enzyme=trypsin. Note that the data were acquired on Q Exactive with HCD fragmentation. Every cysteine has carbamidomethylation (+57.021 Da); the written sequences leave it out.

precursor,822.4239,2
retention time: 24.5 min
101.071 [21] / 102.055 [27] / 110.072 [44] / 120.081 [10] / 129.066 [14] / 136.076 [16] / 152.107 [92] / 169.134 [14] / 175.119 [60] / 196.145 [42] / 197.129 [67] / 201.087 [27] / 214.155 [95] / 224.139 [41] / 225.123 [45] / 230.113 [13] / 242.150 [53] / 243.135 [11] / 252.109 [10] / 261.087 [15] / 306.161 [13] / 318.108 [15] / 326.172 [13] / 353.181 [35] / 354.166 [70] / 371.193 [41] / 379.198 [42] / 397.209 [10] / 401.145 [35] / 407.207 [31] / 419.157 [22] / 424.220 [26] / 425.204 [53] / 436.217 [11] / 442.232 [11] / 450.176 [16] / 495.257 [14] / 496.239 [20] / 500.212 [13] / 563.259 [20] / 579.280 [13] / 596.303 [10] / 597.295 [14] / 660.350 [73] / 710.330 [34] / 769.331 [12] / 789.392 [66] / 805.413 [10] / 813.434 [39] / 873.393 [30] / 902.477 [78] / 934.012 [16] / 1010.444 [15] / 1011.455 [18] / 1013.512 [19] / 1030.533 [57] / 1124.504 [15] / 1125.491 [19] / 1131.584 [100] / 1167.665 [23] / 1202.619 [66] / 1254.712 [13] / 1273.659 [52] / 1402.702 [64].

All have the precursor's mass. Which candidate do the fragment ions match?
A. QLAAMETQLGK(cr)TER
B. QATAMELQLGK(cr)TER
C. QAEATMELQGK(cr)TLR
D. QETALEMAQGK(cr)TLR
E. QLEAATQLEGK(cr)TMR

QLEAATQLEGK(cr)TMR, option E. Count of matched b and y ions: 3 for A, 1 for B, 1 for C, 1 for D and 14 for E.

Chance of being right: 0.99
Fragment ions:
101.071	a1
102.055	immonium E
175.119	y1
201.087	internal EA
214.155	a2
224.139	b2-H2O
225.123	b2-NH3
230.113	internal TQ
242.150	b2
243.135	internal LE
306.161	y2
353.181	b3-H2O
354.166	b3-NH3
371.193	b3
407.207	y3
424.220	b4-H2O
425.204	b4-NH3
442.232	b4
495.257	b5-H2O
496.239	b5-NH3
596.303	b6-H2O
660.350	y5
789.392	y6
902.477	y7
1013.512	y8-NH3
1030.533	y8
1131.584	y9
1202.619	y10
1273.659	y11
1402.702	y12